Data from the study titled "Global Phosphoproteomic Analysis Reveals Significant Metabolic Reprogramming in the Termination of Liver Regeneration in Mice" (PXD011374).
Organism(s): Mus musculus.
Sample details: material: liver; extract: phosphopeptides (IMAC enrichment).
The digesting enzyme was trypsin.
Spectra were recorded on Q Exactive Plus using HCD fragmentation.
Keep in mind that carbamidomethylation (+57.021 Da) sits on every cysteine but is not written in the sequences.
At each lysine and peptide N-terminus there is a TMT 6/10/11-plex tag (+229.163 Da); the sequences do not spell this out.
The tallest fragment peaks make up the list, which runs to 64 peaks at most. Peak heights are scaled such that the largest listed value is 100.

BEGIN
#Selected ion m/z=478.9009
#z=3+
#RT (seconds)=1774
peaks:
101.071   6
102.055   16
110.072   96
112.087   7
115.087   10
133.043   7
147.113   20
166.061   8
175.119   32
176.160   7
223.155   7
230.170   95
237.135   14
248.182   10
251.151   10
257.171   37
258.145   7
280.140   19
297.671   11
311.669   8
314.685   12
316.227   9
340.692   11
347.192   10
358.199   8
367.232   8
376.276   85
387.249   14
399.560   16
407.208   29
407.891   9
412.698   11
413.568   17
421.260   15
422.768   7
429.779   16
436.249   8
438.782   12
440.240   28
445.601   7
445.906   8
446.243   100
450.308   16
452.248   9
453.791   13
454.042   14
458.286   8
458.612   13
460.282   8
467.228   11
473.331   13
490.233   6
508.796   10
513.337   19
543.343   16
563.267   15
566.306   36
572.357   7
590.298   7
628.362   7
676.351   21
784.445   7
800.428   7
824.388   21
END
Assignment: HS[Phospho]WSDHK
Estimated probability: 0.98
Mods: phosphorylation on S2
Calculated mass: 1433.6859 Da
Share of listed intensity explained: 45%
Protein's organism: Mus musculus
Observed mass: 1433.681 Da
Peak identities: H immonium = 110.072, cleaved tag = 230.170, y2²⁺ = 257.171, b3-H3PO4²⁺ = 311.669, y3²⁺ = 314.685, y4²⁺ = 358.199, b1 = 367.232, y1 = 376.276, b5-H3PO4²⁺ = 412.698, b2-H3PO4 = 436.249, precursor-H3PO4³⁺ = 446.243, y2 = 513.337, y3 = 628.362, b5-H3PO4 = 824.388